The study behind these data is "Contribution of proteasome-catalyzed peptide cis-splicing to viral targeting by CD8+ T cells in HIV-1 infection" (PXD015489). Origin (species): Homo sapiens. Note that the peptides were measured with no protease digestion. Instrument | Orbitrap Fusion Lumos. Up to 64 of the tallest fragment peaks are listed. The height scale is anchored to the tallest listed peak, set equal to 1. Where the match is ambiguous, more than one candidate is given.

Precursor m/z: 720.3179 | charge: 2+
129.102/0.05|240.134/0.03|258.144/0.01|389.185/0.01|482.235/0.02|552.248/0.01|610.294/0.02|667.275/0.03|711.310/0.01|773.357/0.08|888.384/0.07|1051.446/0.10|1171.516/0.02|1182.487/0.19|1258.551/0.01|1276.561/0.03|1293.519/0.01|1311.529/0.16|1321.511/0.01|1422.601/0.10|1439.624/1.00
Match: KEMYDYQGRSY - firm, 99%
Elemental formula: C63H90N16O21S
Monoisotopic mass: 1438.6187 Da
Share of listed intensity explained: 90%
Measured neutral mass: 1438.621 Da
Order not shown by the fragments: G8-R9
Peak labels: 240.134 b2-H2O, 258.144 b2, 389.185 b3, 482.235 y4, 552.248 b4, 610.294 y5, 667.275 b5, 711.310 p-H2O^2, 773.357 y6, 888.384 y7, 1051.446 y8, 1171.516 b9, 1182.487 y9, 1258.551 b10, 1293.519 y10-H2O, 1311.529 y10, 1439.624 p